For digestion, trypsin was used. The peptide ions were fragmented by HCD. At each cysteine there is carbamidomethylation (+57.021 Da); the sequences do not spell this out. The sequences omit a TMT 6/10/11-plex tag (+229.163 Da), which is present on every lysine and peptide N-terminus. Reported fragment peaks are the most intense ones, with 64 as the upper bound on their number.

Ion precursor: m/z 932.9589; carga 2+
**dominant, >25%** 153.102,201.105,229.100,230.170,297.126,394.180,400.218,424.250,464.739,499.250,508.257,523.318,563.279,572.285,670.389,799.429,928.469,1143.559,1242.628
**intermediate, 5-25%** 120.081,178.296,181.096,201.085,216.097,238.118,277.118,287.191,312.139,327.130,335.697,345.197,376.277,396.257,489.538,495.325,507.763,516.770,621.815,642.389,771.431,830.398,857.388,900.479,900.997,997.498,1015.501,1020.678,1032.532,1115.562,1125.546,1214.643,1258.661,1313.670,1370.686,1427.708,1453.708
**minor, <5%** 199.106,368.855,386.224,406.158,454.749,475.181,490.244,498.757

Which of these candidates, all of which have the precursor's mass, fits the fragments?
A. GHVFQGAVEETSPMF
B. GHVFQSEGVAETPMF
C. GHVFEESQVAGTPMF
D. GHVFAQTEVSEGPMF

C - GHVFEESQVAGTPMF.

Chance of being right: 99%
Peak identities: 297.126 = y2, 394.180 = y3, 287.191 = b1, 424.250 = b2, 523.318 = b3, 670.389 = b4, 799.429 = b5, 928.469 = b6, 1015.501 = b7, 508.257 = b7 2+, 1143.559 = b8, 572.285 = b8 2+, 1242.628 = b9, 621.815 = b9 2+, 1313.670 = b10, 1370.686 = b11, 997.498 = b7-H2O, 499.250 = b7-H2O 2+, 1125.546 = b8-H2O, 563.279 = b8-H2O 2+, 396.257 = a2, 495.325 = a3, 642.389 = a4, 771.431 = a5, 900.479 = a6, 1115.562 = a8, 181.096 = internal-TP-H2O, 199.106 = internal-TP, 201.105 = internal-PM-CO, 216.097 = internal-SQ, 229.100 = internal-PM, 277.118 = internal-FE, 406.158 = internal-FEE, 120.081 = immonium F, 230.170 = tag ion